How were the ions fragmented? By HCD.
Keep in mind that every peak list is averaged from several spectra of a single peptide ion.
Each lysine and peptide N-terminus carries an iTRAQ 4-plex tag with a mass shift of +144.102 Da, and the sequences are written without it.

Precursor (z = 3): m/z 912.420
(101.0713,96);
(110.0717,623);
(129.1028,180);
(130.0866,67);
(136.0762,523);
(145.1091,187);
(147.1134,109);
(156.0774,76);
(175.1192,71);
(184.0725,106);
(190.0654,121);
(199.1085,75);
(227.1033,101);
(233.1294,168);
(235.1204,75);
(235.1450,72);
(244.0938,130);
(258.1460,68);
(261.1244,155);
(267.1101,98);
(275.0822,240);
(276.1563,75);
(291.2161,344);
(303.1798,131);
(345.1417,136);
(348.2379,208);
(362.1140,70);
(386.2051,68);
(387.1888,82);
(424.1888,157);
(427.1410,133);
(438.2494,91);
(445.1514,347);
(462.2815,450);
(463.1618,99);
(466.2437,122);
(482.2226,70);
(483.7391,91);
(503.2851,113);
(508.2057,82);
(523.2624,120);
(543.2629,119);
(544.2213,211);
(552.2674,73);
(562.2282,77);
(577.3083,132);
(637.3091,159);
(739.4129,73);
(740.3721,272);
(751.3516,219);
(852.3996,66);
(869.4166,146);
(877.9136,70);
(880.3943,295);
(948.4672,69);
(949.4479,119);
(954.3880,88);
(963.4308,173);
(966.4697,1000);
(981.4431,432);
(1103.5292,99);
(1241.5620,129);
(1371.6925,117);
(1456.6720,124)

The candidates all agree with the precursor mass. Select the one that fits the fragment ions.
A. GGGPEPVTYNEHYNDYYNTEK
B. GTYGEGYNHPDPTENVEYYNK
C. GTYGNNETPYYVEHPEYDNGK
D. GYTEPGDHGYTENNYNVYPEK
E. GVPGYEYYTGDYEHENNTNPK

Best fit: C

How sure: 99%
Peak identities:
110.0717,imm(H)
136.0762,imm(Y)
145.1091,tag ion
199.1085,int. TP
227.1033,int. PE
233.1294,int. PY-CO
235.1204,int. HP
244.0938,int. NE
261.1244,int. PY
267.1101,int. EH
291.2161,y1
303.1798,b2
345.1417,int. NET
348.2379,y2
424.1888,int. PYY
438.2494,a3
462.2815,y3
466.2437,b3
483.7391,y7^2
523.2624,b4
543.2629,y8-H2O^2
552.2674,y8^2
577.3083,y4
637.3091,b5
740.3721,y5
751.3516,b6
852.3996,a7
869.4166,y6
877.9136,y13^2
880.3943,b7
948.4672,y7-H2O
949.4479,y7-NH3
963.4308,b8-H2O
966.4697,y7
981.4431,b8
1103.5292,y8
1241.5620,b10